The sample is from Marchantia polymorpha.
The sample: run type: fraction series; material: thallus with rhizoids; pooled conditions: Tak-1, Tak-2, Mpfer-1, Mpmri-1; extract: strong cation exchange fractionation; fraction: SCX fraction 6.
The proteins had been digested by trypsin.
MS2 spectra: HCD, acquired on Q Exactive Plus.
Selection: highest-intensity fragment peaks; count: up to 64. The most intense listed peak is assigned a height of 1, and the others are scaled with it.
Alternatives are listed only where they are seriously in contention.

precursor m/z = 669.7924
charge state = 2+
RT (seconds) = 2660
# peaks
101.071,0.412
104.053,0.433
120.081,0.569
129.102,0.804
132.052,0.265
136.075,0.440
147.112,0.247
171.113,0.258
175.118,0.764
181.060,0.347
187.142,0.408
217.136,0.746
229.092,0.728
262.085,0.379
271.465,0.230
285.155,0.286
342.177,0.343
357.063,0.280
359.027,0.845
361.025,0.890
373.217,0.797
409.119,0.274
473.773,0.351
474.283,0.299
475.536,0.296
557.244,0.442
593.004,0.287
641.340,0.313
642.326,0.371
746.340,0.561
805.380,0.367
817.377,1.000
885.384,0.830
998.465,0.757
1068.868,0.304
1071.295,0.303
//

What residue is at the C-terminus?
R, that is, arginine.

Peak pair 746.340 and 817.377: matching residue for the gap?
Gap of 71.037 observed, consistent with residue mass 71.037 for alanine (A).

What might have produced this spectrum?
NM[Oxidation]M[Oxidation]LASGNDPTR 99%

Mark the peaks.
immonium M at 104.053, y1 at 175.118, b2 at 262.085, y3 at 373.217, b3 at 409.119, y7 at 746.340, y8 at 817.377

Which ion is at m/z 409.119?
The peak at m/z 409.119 is the ion b3, which here means the first 3 residues (NMM), charge 1+.

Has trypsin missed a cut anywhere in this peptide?
No missed cleavages.

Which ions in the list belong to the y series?
y1, y3, y7 and y8.